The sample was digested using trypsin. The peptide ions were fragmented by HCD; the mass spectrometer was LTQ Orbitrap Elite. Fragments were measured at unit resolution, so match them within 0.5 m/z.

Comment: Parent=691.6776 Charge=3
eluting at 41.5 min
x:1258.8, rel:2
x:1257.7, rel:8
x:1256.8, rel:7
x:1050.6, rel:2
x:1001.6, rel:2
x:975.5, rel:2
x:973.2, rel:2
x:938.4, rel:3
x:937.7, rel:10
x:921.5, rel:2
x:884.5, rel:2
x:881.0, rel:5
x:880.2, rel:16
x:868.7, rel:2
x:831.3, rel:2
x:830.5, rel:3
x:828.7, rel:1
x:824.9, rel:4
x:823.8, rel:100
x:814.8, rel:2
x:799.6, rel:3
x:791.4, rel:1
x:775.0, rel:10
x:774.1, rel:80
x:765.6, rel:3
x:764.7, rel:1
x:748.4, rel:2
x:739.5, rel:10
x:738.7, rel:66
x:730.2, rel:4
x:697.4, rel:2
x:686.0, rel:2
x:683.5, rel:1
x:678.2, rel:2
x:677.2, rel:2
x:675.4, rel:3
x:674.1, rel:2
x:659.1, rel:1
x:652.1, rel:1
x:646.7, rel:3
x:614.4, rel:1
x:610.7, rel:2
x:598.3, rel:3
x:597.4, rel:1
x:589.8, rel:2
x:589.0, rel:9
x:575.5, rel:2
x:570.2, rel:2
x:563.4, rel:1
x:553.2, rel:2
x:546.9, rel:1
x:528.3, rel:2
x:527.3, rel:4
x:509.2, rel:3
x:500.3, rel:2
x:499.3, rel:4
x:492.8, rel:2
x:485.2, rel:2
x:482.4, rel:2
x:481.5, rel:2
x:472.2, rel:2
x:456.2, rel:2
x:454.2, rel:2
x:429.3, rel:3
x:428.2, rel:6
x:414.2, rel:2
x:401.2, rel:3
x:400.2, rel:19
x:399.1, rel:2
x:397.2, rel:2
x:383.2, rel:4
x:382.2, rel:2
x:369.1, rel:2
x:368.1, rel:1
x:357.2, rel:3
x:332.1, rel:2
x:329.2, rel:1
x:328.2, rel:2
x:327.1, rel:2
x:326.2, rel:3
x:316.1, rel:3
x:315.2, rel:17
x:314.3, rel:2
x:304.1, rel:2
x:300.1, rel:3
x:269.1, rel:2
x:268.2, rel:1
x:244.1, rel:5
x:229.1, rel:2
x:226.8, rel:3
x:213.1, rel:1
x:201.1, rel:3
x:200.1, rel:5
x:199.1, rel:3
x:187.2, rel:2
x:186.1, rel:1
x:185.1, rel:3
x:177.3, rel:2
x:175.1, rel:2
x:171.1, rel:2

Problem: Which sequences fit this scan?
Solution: AGADIVAPSDMMDGRINALR, near certain, 99%

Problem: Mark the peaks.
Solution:
ion	m/z
y15^2	823.8
y14^2	774.1
y13^2	738.7
a5 or y7^2	400.2
b4	315.2
y16^2	880.2
y17^2	937.7
y10^2	589.0
b5	428.2
b3	200.1
a6	499.3
b6	527.3
b7	598.3
y7	799.6
b6-H2O	509.2
y19^2	1001.6
y18^2	973.2
y1	175.1
b6 isotope	528.3